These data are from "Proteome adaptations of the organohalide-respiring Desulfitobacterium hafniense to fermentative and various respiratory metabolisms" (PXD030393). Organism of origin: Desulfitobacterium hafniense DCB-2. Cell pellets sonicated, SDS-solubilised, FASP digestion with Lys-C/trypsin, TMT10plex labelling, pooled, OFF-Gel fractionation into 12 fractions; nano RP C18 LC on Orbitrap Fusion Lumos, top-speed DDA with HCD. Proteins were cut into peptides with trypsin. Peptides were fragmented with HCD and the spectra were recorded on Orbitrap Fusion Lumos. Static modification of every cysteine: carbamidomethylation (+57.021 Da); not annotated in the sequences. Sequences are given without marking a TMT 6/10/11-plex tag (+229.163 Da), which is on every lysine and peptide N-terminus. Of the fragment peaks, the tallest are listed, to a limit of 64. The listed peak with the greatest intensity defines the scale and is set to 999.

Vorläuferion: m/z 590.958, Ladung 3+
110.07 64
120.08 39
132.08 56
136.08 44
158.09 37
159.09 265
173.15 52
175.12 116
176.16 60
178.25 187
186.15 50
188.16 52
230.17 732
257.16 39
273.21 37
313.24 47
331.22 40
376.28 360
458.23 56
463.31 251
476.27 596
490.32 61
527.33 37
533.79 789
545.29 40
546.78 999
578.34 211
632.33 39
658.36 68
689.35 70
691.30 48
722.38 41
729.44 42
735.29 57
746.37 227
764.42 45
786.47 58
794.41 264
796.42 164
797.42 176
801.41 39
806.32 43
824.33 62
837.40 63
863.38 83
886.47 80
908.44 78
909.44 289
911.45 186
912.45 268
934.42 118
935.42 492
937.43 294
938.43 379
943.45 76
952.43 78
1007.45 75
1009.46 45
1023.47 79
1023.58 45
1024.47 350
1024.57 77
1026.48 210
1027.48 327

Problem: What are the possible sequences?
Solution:
1) WESGGM(+15.99)GGWDSK (99%)

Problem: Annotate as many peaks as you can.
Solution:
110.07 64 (?)
120.08 39 (?)
132.08 56 (?)
136.08 44 (?)
158.09 37 (?)
159.09 265 (immonium W)
173.15 52 (?)
175.12 116 (?)
176.16 60 (?)
178.25 187 (?)
186.15 50 (?)
188.16 52 (?)
230.17 732 (whole tag)
257.16 39 (?)
273.21 37 (?)
313.24 47 (?)
331.22 40 (?)
376.28 360 (y1)
458.23 56 (?)
463.31 251 (y2)
476.27 596 (?)
490.32 61 (?)
527.33 37 (?)
533.79 789 (?)
545.29 40 (b2)
546.78 999 (?)
578.34 211 (y3)
632.33 39 (b3)
658.36 68 (?)
689.35 70 (b4)
691.30 48 (?)
722.38 41 (?)
729.44 42 (?)
735.29 57 (?)
746.37 227 (b5)
764.42 45 (y4)
786.47 58 (?)
794.41 264 (?)
796.42 164 (?)
797.42 176 (?)
801.41 39 (?)
806.32 43 (?)
824.33 62 (?)
837.40 63 (?)
863.38 83 (?)
886.47 80 (?)
908.44 78 (?)
909.44 289 (?)
911.45 186 (?)
912.45 268 (?)
934.42 118 (?)
935.42 492 (?)
937.43 294 (?)
938.43 379 (?)
943.45 76 (b8-64)
952.43 78 (?)
1007.45 75 (b8)
1009.46 45 (?)
1023.47 79 (?)
1023.58 45 (?)
1024.47 350 (?)
1024.57 77 (?)
1026.48 210 (?)
1027.48 327 (?)

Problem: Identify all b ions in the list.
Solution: b2, b3, b4, b5 and b8.